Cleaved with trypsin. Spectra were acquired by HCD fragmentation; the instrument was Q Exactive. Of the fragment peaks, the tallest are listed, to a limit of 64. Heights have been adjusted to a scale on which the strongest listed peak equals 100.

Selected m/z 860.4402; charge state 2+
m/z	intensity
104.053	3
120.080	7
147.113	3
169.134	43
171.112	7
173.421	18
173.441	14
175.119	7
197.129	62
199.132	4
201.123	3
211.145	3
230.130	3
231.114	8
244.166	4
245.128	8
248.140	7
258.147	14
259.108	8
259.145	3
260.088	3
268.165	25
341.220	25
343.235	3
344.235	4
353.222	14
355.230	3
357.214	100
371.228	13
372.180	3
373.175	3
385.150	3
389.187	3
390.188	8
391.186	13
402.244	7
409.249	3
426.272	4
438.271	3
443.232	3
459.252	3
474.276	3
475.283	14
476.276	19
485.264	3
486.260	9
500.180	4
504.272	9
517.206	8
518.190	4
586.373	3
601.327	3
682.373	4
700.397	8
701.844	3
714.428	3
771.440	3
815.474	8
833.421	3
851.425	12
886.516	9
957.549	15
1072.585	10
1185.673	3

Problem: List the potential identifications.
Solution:
1. QFGSDLDAATQALLNR 0.99

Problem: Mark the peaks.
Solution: y(1) 175.119, y(3) 402.244, y(5) 586.373, y(6) 714.428, y(7) 815.474, y(8) 886.516, y(9) 957.549, y(10) 1072.585, y(11) 1185.673, b(2)-17 259.108, b(5)-18 517.206, b(5)-17 518.190, a(2) 248.140, p-18^2+ 851.425, immonium F 120.080

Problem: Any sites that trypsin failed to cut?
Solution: Missed sites: 0.